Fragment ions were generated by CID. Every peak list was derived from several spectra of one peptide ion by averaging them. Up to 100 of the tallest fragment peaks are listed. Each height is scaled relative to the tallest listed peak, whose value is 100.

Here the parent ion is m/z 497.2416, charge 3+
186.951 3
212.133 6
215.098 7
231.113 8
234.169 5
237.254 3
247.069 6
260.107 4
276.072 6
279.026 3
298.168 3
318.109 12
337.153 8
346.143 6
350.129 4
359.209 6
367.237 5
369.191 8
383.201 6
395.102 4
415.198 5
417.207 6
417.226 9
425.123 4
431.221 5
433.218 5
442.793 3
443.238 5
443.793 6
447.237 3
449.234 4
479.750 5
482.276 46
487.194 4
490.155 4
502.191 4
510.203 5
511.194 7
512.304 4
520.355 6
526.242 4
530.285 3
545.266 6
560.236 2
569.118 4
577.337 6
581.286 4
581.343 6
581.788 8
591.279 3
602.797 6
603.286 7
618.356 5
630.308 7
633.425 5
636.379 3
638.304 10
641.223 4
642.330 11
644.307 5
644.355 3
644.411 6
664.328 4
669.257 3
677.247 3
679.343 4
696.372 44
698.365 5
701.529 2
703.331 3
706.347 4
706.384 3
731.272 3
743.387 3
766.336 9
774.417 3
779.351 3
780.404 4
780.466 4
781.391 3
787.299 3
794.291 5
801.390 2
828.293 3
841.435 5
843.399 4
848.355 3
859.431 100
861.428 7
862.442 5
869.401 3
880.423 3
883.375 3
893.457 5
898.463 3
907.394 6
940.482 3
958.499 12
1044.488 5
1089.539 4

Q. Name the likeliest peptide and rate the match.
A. DVADMVYDVLHGR
Probability correct: 99%

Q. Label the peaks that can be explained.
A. 215.098 (b2) | 231.113 (int MV) | 247.069 (int DM) | 318.109 (int ADM) | 346.143 (int DMV) | 369.191 (y3) | 479.750 (y8(2+)) | 482.276 (y4) | 545.266 (y9(2+)) | 581.343 (y5) | 602.797 (y10(2+)) | 638.304 (y11(2+)) | 679.343 (y6-NH3) | 696.372 (y6) | 841.435 (y7-H2O) | 859.431 (y7) | 940.482 (y8-H2O) | 958.499 (y8) | 1089.539 (y9)

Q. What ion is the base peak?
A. m/z 859.431 corresponds to y7, i.e. the last 7 residues (YDVLHGR), charge 1+.

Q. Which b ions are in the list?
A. b2.